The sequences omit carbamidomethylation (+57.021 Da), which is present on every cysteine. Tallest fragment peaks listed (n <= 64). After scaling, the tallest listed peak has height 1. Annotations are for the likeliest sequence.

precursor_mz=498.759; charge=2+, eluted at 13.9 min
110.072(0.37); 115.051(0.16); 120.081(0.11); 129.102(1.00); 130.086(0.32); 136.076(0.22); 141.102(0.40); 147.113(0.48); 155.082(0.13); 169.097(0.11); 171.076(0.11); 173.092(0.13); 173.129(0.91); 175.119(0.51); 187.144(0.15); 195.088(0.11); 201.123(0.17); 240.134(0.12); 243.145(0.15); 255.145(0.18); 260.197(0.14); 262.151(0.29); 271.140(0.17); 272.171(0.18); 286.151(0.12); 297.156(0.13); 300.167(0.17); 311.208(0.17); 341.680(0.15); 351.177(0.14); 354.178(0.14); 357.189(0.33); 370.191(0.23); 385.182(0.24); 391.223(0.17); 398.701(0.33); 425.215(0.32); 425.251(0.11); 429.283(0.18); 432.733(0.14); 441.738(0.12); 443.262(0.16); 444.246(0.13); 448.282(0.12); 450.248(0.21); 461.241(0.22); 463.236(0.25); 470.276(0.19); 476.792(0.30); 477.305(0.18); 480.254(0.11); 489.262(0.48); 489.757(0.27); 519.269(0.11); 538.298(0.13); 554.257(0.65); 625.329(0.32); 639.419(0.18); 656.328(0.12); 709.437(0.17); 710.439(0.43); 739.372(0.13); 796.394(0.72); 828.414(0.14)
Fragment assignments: 175.119 is y1 +R | 262.151 is y2 +S | 425.215 is y3 +Y | 554.257 is y4 +E | 796.394 is y5 +K[GG] | 398.701 is y5++ | 201.123 is b2 +SL | 443.262 is b3 +K[GG] | 425.251 is b3-H2O | 173.129 is a2 | 489.757 is p-H2O++ | 136.076 is immonium Y
Match: SLK[GG]EYSR, 99%
Formula: C42H69N13O15
Calculated monoisotopic mass: 995.5036 Da
Matched intensity: 30%
Cleavages seen: 5 of 6
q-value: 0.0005
Neutral mass: 995.503 Da

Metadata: Sample: Phaffia rhodozyma. Sample conditions: strain: CBS 6938; material: cells; time: 12 h culture; extract: K-ε-GG ubiquitin remnant peptide enrichment. Peptides were produced with trypsin as the protease. Mass spectrometer Q Exactive HF-X, fragmentation HCD.